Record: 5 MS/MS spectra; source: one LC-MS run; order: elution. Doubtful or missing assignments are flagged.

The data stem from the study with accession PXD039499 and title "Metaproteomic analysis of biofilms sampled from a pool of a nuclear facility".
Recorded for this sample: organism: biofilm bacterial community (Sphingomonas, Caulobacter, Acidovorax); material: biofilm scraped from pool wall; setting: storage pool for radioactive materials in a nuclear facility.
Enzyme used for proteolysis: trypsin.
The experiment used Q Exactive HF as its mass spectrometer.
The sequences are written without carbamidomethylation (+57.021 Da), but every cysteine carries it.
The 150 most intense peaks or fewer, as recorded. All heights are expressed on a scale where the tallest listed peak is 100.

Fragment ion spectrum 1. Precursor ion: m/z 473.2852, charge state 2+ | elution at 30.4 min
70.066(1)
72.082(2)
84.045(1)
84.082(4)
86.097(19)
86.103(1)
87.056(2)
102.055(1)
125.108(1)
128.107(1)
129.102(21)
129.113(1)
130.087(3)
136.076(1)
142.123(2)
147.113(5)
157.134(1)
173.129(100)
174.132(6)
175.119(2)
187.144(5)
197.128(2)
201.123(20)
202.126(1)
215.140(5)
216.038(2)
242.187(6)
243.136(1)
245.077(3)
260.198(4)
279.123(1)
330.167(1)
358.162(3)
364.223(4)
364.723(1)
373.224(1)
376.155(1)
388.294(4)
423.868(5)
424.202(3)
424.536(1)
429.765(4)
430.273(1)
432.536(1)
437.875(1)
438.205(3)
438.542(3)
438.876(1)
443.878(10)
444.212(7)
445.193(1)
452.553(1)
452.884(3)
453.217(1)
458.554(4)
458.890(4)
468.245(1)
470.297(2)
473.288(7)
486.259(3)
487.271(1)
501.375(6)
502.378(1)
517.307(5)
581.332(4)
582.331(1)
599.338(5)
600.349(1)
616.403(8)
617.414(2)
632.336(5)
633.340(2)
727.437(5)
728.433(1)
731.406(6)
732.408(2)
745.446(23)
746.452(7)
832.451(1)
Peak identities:
mz,ion
173.129,a2
745.446,y6
129.102,y1-H2O
201.123,b2
86.097,imm. L/I
616.403,y5
746.452,y6 iso1
473.288,parent^2
501.375,y4
242.187,y2-H2O
174.132,a2 iso1
215.140,int LE-CO
727.437,y6-H2O
147.113,y1
260.198,y2
364.223,y6-H2O^2
388.294,y3
429.765,y7^2
84.082,imm. K-NH3
358.162,int LED
486.259,int EDLK
245.077,int ED
130.087,y1-NH3
470.297,int DLKL
502.378,y4 iso1
364.723,y6-H2O^2 iso1
243.136,int LE
330.167,b3
102.055,imm. E
202.126,b2 iso1
84.045,imm. E-H2O
445.193,b4
373.224,y6^2
Putative peptide: SLEDLKLK - secure

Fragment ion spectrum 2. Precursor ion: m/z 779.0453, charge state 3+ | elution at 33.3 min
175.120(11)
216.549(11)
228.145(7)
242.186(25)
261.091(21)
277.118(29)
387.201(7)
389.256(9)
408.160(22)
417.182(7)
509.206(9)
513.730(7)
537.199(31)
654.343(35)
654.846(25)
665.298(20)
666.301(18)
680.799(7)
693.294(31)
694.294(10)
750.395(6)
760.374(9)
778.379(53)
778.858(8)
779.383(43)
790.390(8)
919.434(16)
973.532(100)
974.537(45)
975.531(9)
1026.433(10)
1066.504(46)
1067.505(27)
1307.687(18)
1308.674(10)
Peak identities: none
Putative peptide: no peptide assigned

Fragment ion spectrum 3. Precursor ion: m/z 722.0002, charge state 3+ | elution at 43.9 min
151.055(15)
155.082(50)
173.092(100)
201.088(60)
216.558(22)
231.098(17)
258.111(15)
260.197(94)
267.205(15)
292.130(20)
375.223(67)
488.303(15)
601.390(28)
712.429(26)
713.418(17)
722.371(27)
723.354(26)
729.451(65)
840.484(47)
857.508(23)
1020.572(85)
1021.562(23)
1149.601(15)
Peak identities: none
Putative peptide: unassigned

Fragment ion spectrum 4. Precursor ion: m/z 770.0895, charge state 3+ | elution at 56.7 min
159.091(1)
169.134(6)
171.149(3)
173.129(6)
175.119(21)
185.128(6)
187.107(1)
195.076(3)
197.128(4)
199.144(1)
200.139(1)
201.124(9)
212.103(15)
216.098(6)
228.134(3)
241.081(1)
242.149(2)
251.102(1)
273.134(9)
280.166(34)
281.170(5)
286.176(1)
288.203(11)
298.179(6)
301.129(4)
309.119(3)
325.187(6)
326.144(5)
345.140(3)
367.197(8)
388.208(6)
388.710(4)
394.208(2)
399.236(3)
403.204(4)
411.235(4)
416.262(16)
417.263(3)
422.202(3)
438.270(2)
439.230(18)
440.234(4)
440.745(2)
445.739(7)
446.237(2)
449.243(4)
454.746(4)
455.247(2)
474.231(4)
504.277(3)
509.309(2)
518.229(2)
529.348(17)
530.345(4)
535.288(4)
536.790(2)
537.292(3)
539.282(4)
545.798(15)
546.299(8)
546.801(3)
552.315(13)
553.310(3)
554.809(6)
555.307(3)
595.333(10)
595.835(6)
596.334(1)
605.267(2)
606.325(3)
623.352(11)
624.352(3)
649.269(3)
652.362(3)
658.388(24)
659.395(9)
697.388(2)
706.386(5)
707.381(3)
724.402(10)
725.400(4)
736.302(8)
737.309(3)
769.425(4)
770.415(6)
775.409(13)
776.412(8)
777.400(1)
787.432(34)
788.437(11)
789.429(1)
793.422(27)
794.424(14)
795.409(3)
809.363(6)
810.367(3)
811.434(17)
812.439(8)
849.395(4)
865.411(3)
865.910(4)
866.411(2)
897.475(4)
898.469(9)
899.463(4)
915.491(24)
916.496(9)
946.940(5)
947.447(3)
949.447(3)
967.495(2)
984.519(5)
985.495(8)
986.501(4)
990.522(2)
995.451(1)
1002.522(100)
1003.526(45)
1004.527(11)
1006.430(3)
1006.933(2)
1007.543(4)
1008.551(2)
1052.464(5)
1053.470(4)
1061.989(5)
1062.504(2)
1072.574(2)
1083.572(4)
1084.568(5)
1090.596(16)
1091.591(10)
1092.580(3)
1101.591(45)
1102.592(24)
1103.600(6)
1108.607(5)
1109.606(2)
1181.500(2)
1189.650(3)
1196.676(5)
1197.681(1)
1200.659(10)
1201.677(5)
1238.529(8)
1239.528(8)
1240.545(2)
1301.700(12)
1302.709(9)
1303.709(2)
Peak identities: none
Putative peptide: no confident match

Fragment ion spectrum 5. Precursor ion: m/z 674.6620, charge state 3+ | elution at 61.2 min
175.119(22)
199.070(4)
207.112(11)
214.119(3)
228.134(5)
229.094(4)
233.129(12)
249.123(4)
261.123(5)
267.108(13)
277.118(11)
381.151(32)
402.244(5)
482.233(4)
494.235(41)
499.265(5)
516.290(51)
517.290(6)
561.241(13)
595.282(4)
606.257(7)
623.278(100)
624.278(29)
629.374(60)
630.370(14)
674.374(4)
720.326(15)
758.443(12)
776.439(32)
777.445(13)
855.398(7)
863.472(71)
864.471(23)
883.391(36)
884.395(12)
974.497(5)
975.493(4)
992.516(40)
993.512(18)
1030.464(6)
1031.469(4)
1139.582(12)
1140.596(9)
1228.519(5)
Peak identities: none
Putative peptide: no confident match